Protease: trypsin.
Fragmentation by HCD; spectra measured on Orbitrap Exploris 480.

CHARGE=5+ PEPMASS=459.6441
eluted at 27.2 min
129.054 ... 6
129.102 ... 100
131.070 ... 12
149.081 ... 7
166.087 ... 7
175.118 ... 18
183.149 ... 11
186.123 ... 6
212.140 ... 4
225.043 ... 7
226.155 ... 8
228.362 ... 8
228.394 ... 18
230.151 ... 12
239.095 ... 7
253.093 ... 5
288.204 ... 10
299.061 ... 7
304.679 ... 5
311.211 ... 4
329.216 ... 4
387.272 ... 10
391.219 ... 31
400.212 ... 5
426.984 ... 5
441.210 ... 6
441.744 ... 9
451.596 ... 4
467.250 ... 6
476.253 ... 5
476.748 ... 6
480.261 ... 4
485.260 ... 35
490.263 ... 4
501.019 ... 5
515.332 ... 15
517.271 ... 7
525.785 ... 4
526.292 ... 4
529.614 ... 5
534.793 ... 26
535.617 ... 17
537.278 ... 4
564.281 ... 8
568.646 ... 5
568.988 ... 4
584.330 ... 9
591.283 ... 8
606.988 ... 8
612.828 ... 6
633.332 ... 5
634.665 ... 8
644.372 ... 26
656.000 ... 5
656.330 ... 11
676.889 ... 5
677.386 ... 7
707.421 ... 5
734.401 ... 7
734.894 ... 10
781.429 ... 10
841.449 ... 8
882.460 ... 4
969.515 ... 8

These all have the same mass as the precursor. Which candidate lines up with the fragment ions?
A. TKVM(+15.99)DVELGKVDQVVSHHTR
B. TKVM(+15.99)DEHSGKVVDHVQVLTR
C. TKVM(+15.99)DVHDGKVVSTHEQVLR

C: TKVM(+15.99)DVHDGKVVSTHEQVLR.

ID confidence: almost certain
Marked peaks: 485.260 y8++ | 391.219 y6++ | 534.793 y9++ | 644.372 y5 | 175.118 y1 | 535.617 y14+++ | 515.332 y4 | 230.151 b2 | 656.330 y17+++ isotope | 288.204 y2 | 387.272 y3 | 781.429 y6 | 441.744 y7++ | 584.330 y10++ | 969.515 y8 | 564.281 b10++ | 606.988 y16+++ | 591.283 b5 | 734.401 y13++ | 677.386 y12++ isotope | 186.123 internal GK | 476.748 y8-NH3++ | 568.646 y15+++ | 656.000 y17+++ | 253.093 internal HD | 676.889 y12++ | 476.253 b4 | 526.292 y9-H2O++ isotope | 311.211 b3-H2O | 525.785 y9-H2O++ | 329.216 b3 | 212.140 b2-H2O | 451.596 y12+++